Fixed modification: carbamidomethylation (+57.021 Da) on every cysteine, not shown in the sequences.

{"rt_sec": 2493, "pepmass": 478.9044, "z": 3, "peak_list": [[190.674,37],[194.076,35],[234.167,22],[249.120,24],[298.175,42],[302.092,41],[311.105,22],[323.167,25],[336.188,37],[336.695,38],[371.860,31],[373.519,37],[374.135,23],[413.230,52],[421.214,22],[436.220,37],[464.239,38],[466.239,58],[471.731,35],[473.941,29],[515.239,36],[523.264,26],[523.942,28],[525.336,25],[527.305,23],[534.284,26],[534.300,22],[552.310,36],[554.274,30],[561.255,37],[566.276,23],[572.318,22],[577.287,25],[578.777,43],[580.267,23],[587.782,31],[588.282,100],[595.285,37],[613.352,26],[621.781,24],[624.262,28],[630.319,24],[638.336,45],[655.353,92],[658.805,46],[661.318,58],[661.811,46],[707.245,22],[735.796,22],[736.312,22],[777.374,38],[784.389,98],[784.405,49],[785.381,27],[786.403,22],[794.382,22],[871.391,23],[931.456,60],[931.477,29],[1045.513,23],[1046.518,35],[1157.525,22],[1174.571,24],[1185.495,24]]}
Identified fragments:
784.389: y(6)+
655.353: y(5)+
931.456: y(7)+
466.239: y(7)++
661.318: y(10)++
413.230: y(3)+
638.336: y(5)-NH3+
578.777: y(9)-H2O++
587.782: y(9)++
523.264: y(8)++
1174.571: y(9)+
621.781: b(10)-H2O++
580.267: b(9)++
1045.513: y(8)+
1157.525: y(9)-NH3+
Sequences that fit:
  LFENFEELHTR | 99%
Formula: C65H95N17O20
Explained intensity: 31%
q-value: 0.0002
Organism: Candidatus Lokiarchaeum
Neutral mass: 1433.691 Da

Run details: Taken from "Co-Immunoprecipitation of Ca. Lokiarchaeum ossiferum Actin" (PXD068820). Source species: Candidatus Lokiarchaeum ossiferum. Conditions of this sample: material: formaldehyde-crosslinked cell lysate; treatment: IgG beads (control); extract: immunoprecipitation, on-bead digest. The proteins were cleaved with trypsin. Run on timsTOF HT.